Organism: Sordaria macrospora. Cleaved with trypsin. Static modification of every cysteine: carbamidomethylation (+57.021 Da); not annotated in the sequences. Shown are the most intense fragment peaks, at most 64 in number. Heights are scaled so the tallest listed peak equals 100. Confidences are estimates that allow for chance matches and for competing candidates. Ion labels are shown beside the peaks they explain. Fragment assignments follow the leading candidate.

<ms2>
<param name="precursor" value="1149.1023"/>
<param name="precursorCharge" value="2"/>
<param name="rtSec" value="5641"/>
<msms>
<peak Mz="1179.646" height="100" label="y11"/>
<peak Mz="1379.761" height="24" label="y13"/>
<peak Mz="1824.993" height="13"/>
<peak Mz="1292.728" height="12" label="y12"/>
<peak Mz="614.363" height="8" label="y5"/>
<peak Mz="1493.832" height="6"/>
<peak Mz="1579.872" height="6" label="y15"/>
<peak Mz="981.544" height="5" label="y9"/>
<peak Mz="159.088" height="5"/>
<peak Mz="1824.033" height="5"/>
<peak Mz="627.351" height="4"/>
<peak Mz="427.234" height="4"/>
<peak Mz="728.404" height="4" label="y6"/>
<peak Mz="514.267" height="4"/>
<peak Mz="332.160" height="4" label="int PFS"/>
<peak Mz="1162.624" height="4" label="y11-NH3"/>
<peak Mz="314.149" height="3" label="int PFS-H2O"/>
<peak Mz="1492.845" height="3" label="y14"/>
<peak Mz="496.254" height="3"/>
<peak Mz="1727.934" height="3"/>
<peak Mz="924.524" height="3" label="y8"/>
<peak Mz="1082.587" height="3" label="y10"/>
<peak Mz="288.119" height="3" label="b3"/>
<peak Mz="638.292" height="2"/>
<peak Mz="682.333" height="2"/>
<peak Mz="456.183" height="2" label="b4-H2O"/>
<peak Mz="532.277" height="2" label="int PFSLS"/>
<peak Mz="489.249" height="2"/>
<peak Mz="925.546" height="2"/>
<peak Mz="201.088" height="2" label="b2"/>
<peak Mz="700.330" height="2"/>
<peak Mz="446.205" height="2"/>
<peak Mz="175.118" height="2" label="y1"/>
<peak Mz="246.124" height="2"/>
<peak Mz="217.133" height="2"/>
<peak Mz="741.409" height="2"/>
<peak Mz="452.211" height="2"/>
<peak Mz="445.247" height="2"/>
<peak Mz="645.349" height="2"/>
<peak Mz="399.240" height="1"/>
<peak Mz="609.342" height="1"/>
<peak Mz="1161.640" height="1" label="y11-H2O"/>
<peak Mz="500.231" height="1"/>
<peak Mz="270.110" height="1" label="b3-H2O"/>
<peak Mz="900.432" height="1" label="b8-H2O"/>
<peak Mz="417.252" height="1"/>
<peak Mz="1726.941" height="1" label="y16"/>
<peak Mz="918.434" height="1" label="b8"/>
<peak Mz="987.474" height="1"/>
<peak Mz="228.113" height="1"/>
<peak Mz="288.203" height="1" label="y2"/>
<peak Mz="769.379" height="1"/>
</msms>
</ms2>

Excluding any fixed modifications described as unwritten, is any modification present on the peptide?
None.

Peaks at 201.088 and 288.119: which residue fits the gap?
A gap of 87.031 fits serine (S), residue mass 87.032.

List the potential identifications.
AESWPFSLSLPTGPVNPQTIR
Estimated confidence: confident
Other candidates: n/a

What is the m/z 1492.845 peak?
m/z 1492.845: y14, the last 14 residues (LSLPTGPVNPQTIR), charge 1+.

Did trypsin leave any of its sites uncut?
Zero.